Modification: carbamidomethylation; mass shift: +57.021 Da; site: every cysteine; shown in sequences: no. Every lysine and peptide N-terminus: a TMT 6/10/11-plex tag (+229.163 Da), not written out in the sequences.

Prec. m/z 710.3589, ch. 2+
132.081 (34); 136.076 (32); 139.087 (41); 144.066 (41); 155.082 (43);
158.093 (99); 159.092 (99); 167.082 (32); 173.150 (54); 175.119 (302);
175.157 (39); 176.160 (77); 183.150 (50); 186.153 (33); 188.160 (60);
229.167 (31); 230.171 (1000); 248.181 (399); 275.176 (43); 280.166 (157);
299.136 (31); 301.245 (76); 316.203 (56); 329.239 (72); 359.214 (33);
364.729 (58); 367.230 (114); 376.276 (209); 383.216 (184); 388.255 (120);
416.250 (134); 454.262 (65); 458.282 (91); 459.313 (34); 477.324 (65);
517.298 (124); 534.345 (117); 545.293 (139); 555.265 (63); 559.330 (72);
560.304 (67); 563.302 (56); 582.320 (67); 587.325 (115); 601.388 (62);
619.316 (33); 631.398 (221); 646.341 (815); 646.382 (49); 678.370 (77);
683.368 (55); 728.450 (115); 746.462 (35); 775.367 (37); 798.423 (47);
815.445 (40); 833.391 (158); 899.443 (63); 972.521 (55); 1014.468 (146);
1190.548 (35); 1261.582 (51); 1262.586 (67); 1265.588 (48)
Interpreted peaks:
* 175.119 = y1+
* 833.391 = y7+
* 329.239 = b1+
* 458.282 = b2+
* 587.325 = b3+
* 798.423 = b5+
* 158.093 = y1-NH3+
* 301.245 = a1+
* 559.330 = a3+
* 159.092 = immonium W
* 230.171 = intact tag
Call: VEEPNSSSWR, probability 0.99
Formula: C58[13C]4H95N16[15N]O21
Explained intensity: 30%
Bonds covered: 5 of 9
Protein's organism: Mus musculus
Neutral mass: 1418.703 Da

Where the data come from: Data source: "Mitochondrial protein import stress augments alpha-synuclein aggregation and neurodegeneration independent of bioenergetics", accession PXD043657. The sample derives from Mus musculus. Digest: trypsin. The spectra were recorded on Orbitrap Fusion Lumos.